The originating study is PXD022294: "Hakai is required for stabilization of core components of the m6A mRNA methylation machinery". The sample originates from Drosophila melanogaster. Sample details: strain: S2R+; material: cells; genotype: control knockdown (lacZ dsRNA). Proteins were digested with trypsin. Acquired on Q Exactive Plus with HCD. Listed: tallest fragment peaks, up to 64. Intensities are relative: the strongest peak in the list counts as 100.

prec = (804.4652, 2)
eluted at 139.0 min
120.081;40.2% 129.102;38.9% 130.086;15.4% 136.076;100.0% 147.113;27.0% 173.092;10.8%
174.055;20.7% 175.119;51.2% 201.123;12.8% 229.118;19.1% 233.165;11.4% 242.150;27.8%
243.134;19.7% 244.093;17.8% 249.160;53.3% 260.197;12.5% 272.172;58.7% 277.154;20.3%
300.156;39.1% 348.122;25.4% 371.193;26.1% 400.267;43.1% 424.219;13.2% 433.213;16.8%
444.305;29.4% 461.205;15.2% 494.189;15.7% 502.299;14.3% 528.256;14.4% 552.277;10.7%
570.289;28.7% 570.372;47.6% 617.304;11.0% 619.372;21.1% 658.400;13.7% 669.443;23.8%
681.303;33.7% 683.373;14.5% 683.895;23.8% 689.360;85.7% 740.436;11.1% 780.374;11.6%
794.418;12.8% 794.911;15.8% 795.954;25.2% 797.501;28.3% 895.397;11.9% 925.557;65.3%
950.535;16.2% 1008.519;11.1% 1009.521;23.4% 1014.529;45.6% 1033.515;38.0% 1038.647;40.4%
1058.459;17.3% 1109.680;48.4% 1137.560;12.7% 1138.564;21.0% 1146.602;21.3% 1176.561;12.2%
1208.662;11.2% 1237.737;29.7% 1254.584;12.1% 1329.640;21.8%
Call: GALEQAIQQVGIKPR, 0.99
Monoisotopic mass: 1606.9155 Da
Precursor error: +0.2 ppm
Bonds covered: 12 of 14
From protein: von Willebrand factor A domain-containing protein 8 (c12.2, M9PHH0)
Position in protein: 691-705
Taxon: Drosophila melanogaster
Measured neutral mass: 1606.916 Da
Matched peaks:
  175.119 y(1)+
  242.150 b(3)+
  272.172 y(2)+
  371.193 b(4)+
  400.267 y(3)+
  552.277 b(6)-H2O+
  570.289 b(6)+
  570.372 y(5)+
  619.372 y(11)++
  669.443 y(6)+
  683.373 b(7)+
  683.895 y(12)++
  740.436 y(13)++
  795.954 parent-NH3++
  797.501 y(7)+
  925.557 y(8)+
  1038.647 y(9)+
  1109.680 y(10)+
  1208.662 b(12)+
  1237.737 y(11)+